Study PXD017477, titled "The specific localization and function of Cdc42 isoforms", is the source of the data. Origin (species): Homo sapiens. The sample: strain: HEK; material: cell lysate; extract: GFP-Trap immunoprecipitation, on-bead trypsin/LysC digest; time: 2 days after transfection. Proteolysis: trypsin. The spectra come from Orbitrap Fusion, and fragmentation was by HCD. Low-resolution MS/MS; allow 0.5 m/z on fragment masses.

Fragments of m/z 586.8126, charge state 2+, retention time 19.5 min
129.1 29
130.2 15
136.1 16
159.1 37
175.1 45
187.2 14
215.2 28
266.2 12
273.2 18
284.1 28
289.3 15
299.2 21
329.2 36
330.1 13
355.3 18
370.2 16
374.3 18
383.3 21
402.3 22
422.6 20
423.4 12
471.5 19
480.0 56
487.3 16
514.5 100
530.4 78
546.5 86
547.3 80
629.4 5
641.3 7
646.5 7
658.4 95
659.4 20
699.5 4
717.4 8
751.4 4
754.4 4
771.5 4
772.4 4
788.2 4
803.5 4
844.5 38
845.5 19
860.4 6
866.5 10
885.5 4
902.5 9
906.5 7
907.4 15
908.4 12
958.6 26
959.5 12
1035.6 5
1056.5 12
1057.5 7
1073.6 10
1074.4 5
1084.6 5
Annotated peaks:
mz,ion
175.1,y1
402.3,y3
530.4,y4
658.4,y5
844.5,y6
958.6,y7
480.0,y7²⁺
1073.6,y8
215.2,b2
329.2,b3
771.5,b6
885.5,b7
641.3,y5-NH3
1056.5,y8-NH3
754.4,b6-NH3
187.2,a2
487.3,a4
159.1,W immonium
659.4,y5+i
845.5,y6+i
959.5,y7+i
1057.5,y8-NH3+i
1074.4,y8+i
Assignment: VDNWKQNLR
Confidence in the match: near certain, 99%
Chemical formula: C51H81N17O15; Calculated monoisotopic mass: 1171.6098 Da; Error: +0.7 ppm; Bond coverage: 8 of 8; From protein: Ubiquitin carboxyl-terminal hydrolase 22 (USP22, Q9UPT9); Position in protein: 31-39; Observed mass: 1171.611 Da; Order not shown by the fragments: none